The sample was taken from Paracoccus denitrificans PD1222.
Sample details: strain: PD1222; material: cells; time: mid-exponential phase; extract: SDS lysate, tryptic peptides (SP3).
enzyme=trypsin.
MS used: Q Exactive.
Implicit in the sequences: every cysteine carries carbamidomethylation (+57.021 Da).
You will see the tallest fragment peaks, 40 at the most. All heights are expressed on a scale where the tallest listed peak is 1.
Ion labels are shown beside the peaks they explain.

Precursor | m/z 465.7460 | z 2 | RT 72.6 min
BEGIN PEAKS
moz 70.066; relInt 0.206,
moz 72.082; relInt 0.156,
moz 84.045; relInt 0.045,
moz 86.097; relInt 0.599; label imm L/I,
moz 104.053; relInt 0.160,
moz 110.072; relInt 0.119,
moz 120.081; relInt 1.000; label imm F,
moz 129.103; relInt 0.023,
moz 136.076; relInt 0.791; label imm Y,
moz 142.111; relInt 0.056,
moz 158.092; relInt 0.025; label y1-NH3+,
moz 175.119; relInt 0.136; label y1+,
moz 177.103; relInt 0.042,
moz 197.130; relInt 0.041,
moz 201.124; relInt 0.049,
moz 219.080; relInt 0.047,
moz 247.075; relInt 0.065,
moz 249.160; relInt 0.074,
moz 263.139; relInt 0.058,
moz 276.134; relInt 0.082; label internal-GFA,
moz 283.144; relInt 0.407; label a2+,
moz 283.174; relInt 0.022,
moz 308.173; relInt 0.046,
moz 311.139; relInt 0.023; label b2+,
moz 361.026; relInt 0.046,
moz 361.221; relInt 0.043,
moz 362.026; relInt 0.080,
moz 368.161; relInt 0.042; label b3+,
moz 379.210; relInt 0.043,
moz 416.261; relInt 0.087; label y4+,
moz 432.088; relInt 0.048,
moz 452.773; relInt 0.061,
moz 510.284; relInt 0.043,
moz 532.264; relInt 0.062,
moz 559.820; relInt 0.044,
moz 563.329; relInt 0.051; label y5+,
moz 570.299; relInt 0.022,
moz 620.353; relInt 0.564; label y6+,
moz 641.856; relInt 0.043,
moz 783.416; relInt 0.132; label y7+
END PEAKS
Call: FYGFALGR (confidence 99%)
Mods: none
Error: +1.6 ppm
Backbone bonds with an ion: 5 of 7
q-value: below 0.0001
Residues the ladder does not order: A5-G7